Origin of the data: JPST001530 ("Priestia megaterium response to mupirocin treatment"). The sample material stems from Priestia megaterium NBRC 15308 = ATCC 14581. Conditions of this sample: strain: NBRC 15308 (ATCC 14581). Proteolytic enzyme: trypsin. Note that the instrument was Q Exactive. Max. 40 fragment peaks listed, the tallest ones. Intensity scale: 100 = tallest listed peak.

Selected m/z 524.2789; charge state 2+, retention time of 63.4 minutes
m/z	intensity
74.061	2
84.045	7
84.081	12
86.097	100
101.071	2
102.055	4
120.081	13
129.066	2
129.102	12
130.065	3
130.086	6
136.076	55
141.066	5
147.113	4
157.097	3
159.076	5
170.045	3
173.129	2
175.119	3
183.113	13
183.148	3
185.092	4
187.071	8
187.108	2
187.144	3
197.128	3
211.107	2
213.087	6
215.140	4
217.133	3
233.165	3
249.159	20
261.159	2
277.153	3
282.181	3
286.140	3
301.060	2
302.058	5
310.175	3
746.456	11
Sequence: IYGTAFFTK
Match confidence: 0.80
Alternatives: other, probability 0.20
Assigned peaks: 74.06 immonium T | 84.08 immonium K-NH3 | 86.10 immonium L/I | 120.08 immonium F | 129.10 y1-H2O | 130.09 y1-NH3 | 136.08 immonium Y | 141.07 internal GT-H2O | 147.11 y1 | 159.08 internal GT | 249.16 a2 | 277.15 b2